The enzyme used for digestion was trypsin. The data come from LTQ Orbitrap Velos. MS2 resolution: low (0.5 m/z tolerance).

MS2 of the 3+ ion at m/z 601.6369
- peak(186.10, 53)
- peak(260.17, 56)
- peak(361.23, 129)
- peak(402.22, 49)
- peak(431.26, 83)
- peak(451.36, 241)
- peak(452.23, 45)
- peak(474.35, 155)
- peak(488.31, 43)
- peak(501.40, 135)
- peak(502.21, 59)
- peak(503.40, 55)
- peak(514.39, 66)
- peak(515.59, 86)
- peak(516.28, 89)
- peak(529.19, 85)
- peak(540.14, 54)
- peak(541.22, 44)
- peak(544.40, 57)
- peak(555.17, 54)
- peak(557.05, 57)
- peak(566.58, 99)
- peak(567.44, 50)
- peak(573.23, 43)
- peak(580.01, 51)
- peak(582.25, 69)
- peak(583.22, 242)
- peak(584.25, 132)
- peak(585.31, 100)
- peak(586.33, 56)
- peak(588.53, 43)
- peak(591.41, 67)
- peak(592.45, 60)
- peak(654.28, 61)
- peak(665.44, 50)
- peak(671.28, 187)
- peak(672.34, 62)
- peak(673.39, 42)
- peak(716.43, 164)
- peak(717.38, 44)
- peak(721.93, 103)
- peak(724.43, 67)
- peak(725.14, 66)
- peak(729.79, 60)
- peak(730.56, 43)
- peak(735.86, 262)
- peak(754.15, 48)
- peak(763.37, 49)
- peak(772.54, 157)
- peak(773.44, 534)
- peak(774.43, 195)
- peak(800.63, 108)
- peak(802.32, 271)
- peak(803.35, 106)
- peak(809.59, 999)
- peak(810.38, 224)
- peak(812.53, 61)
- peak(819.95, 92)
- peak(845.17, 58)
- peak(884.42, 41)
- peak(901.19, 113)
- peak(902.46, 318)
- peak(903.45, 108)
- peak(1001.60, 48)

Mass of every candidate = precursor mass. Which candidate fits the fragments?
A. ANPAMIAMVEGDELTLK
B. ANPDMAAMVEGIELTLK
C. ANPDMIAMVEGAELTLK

B fits best.

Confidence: high, 99%
Fragment ions: b2 (186.10) | y2 (260.17) | y3 (361.23) | b9 2+ (451.36) | y4 (474.35) | y9 2+ (501.40) | b10 2+ (515.59) | b5 (529.19) | b11 2+ (544.40) | b6-H2O (582.25) | b6-NH3 (583.22) | b7-NH3 (654.28) | b13 2+ (665.44) | b7 (671.28) | b7 isotope (672.34) | y6 (716.43) | y6 isotope (717.38) | b14 2+ (721.93) | b15-H2O 2+ (763.37) | b15 2+ (772.54) | y7 (773.44) | y7 isotope (774.43) | y15-H2O 2+ (800.63) | b8 (802.32) | b8 isotope (803.35) | y15 2+ (809.59) | b16-H2O 2+ (819.95) | y8 (902.46) | y8 isotope (903.45) | y9 (1001.60)